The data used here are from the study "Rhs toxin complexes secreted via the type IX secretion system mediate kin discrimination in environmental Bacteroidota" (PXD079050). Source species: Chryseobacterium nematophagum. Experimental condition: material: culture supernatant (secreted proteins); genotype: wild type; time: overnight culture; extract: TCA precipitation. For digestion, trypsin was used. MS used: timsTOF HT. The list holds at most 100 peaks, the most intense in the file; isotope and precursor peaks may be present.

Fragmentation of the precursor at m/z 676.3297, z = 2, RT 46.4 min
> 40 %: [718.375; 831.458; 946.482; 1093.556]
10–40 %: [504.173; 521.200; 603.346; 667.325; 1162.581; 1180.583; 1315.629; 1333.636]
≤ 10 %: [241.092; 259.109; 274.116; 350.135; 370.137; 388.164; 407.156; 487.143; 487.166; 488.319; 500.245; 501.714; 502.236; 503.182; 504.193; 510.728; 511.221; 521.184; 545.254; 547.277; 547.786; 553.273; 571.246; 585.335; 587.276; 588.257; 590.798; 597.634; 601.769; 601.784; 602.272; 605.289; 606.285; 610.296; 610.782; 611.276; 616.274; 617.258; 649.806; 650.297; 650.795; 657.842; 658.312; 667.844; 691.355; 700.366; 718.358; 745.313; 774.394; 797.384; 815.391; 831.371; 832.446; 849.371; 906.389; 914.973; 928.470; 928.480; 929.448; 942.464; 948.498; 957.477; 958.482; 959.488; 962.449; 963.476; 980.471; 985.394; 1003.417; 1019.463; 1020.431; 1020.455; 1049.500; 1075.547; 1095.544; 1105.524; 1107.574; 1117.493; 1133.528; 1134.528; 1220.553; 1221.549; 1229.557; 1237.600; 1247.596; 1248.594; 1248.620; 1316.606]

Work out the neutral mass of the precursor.
Applying (m/z − 1.00728) × 2 yields 1350.645 Da.

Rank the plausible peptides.
NGSFDIDDRISL
Confidence: very strong, 99%

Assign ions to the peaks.
y6 718.375, y8 946.482, y9 1093.556, y7 831.458, y5 603.346, b5 521.200, y10 1180.583, prec-H2O++ 667.325, b5-NH3 504.173, y10-H2O 1162.581, y4 488.319, y6-H2O 700.366, y11 1237.600, internal-SFD 350.135, y9++ 547.277, b6-NH3 617.258, b4-H2O 388.164, b9-H2O++ 501.714, b9 1020.431, y5-H2O 585.335, internal-GSFD 407.156, a10 1105.524, b11++ 610.782, b11-NH3++ 602.272, b6-H2O 616.274, b9-NH3 1003.417, b10 isotope 1134.528, b5-H2O 503.182, y10++ 590.798, y9-H2O 1075.547, b11 1220.553, b10 1133.528, b11 isotope 1221.549, b9++ 510.728, y8-NH3 929.448, internal-IDDR 500.245, y8-H2O 928.470, y11-H2O++ 610.296, b11-H2O++ 601.769, b3-H2O 241.092

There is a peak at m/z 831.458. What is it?
Peak at m/z 831.458, assigned y7: the last 7 residues (IDDRISL), charge 1+.

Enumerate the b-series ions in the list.
b5, b9, b10 and b11.

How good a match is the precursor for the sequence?
m/z (calc) = 676.3281; error = +2.4 ppm.